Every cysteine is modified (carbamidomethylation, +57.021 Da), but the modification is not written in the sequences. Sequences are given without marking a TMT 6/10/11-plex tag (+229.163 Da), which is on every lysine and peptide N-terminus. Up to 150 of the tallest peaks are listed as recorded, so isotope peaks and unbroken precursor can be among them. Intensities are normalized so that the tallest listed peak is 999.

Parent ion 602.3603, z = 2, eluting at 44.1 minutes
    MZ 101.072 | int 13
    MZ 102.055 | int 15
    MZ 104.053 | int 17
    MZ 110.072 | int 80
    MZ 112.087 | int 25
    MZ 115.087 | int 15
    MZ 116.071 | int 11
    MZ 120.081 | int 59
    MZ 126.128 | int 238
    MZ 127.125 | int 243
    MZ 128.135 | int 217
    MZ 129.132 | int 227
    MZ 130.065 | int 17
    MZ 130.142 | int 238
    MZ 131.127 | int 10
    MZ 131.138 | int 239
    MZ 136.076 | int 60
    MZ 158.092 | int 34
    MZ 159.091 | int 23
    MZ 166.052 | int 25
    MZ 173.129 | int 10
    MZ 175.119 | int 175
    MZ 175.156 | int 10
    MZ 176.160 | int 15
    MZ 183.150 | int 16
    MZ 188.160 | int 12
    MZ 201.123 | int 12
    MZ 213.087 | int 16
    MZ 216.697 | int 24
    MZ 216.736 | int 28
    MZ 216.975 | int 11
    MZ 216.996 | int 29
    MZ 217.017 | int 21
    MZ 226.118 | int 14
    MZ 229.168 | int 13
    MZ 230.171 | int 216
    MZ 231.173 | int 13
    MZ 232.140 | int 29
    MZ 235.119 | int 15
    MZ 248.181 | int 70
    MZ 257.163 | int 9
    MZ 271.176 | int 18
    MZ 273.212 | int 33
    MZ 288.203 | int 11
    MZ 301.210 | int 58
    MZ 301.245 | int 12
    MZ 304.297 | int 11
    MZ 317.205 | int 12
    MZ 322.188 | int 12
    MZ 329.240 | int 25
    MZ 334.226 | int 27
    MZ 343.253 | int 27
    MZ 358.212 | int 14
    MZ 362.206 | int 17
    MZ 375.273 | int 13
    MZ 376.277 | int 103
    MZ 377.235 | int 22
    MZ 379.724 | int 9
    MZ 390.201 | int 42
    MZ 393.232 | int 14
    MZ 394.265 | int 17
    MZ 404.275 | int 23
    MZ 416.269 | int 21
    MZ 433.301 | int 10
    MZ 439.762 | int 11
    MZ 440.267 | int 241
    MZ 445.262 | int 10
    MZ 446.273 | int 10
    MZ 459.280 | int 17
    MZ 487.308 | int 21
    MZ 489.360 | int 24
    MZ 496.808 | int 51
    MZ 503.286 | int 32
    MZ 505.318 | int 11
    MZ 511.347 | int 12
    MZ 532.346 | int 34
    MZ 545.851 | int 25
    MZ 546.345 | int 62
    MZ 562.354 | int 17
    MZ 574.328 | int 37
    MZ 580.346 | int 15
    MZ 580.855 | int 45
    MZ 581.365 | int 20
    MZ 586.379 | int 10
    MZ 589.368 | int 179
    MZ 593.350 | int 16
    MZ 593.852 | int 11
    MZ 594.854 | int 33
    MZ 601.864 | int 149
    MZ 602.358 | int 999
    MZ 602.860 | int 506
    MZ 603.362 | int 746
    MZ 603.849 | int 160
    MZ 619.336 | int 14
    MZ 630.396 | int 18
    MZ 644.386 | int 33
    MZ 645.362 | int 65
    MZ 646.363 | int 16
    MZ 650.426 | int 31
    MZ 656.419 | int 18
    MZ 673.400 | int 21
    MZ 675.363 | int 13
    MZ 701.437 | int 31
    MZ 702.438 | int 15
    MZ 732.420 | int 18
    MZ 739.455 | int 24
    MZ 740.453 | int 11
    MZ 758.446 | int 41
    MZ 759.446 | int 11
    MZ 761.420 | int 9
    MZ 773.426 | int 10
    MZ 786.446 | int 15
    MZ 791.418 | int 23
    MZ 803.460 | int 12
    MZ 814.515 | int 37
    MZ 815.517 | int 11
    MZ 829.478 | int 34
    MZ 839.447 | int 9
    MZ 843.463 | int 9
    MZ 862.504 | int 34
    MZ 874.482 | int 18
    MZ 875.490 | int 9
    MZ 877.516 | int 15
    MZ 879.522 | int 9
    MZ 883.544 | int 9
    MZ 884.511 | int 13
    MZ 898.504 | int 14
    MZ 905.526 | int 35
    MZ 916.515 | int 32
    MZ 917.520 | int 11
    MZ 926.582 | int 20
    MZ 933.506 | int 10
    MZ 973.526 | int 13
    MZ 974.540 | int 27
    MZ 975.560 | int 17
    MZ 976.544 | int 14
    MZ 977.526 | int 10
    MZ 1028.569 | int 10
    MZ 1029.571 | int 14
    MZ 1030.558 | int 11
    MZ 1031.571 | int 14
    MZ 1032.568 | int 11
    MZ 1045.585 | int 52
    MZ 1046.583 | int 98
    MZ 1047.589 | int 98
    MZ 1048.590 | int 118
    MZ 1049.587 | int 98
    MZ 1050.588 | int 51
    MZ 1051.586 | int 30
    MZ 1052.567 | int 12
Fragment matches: immonium R-NH3 = 112.087, reporter ion = 126.128, reporter ion = 127.125, reporter ion = 128.135, reporter ion = 129.132, reporter ion = 130.142, reporter ion = 131.138, y1-NH3 = 158.092, y1 = 175.119, cleaved tag = 230.171, cleaved tag 13C = 231.173, y2-NH3 = 271.176, y2 = 288.203, y3-NH3 = 358.212, a1 = 362.206, b1 = 390.201, y4 = 446.273, b2 = 503.286, b3 = 574.328, precursor-H2O++ = 593.350, precursor-H2O++ 13C = 593.852, precursor++ = 602.358, precursor++ 13C = 602.860, precursor++ 13C2 = 603.362, y6 = 630.396, b4 = 645.362, b4 13C = 646.363, y7 = 701.437, y7 13C = 702.438, b5 = 758.446, b5 13C = 759.446, y8 = 814.515, y8 13C = 815.517, b6 = 829.478, b7-H2O = 898.504, b7 = 916.515, b7 13C = 917.520
Likeliest peptide: CLAALASLR
P(correct): 0.99
Also possible: none found
PTMs: only the fixed ones | Formula: C49[13C]4H95N14[15N]O14S | Monoisotopic mass: 1202.7008 Da | Explained intensity: 58% | Bond coverage: 8 of 8 | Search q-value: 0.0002 | Source protein: Interleukin enhancer-binding factor 3 (Ilf3, Q9JIL3) | Residues: 203-211 | Taxon: Rattus norvegicus | Precursor neutral mass: 1202.706 Da | Order not fixed by the main ion series: none

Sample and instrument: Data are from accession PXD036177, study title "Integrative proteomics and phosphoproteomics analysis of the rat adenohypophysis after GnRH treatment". The analysed material came from Rattus norvegicus. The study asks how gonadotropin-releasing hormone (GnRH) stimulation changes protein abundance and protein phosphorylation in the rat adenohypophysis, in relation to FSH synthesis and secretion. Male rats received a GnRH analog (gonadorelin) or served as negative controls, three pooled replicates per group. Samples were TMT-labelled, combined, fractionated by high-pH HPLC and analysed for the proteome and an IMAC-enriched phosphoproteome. Sample conditions: material: adenohypophysis; multiplexed conditions: negative control and GnRH (gonadorelin) treated. Digest: trypsin. Setup: Q Exactive HF, HCD.